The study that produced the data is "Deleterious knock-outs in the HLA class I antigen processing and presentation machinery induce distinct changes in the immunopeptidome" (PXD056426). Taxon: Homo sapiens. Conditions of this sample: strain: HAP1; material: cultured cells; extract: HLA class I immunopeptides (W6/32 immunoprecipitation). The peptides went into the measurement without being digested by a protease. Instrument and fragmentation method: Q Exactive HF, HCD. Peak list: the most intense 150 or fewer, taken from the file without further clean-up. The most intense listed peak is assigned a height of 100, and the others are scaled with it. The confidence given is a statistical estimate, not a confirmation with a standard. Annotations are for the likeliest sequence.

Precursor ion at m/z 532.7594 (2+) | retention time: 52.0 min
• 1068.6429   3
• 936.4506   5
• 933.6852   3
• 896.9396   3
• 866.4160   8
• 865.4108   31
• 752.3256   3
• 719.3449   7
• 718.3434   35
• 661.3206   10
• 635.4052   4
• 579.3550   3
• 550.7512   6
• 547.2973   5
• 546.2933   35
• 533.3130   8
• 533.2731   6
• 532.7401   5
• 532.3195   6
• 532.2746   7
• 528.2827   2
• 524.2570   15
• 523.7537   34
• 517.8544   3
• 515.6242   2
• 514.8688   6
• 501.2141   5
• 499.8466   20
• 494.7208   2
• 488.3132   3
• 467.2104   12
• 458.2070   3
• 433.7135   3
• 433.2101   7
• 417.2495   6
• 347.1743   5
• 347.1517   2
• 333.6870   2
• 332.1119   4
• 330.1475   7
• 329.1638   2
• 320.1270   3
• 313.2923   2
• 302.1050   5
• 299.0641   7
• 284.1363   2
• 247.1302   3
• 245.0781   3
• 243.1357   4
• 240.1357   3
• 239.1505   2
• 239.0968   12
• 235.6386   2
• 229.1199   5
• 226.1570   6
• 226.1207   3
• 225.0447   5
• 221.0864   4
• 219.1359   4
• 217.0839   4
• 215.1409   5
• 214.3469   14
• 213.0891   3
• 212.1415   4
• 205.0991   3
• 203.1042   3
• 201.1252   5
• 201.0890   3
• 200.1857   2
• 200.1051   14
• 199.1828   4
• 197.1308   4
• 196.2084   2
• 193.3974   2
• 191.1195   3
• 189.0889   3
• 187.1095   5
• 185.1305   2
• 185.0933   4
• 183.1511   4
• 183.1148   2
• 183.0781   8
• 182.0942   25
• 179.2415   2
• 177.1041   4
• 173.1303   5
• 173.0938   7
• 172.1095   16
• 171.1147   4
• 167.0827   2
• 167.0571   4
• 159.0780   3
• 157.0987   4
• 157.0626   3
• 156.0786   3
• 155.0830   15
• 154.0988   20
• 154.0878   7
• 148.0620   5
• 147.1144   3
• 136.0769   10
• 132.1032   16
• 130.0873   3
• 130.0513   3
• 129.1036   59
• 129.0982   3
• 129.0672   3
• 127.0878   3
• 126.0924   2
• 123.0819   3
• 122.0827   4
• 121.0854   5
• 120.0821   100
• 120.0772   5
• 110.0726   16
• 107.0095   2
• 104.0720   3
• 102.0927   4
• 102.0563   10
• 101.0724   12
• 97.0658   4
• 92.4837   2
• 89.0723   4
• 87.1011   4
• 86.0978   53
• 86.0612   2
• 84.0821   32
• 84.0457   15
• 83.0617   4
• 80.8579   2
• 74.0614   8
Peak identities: E-H2O immonium = 84.0457; L/I immonium = 86.0978; L/I immonium M+1 = 87.1011; a1 = 101.0724; E immonium = 102.0563; F immonium = 120.0821; F immonium M+1 = 121.0854; y1 = 132.1032; a2 = 172.1095; int FG-CO = 177.1041; b2-H2O = 182.0942; b2-NH3 = 183.0781; b2 = 200.1051; int FG = 205.0991; int DE-CO = 217.0839; y2-H2O = 243.1357; int DE = 245.0781; int GDE = 302.1050; int FGD = 320.1270; b3-H2O = 329.1638; b3-NH3 = 330.1475; b3 = 347.1743; y3 = 417.2495; y7²⁺ = 433.2101; y7²⁺ M+1 = 433.7135; b8-H2O²⁺ = 458.2070; b8²⁺ = 467.2104; b5-H2O = 501.2141; p-H2O²⁺ = 523.7537; p-H2O²⁺ M+1 = 524.2570; y4-H2O = 528.2827; y4 = 546.2933; y4 M+1 = 547.2973; y5 = 661.3206; y6 = 718.3434; y6 M+1 = 719.3449; y7 = 865.4108; y7 M+1 = 866.4160; y8 = 936.4506
Proposed peptide: QAFGDEREL - 99%
Molecular formula: C45H69N13O17
Calculated mass: 1063.4934 Da
Mass error: +10.1 ppm
Explained intensity: 52%
Bond coverage: 7 of 8
Order not fixed by the main ion series: R7-E8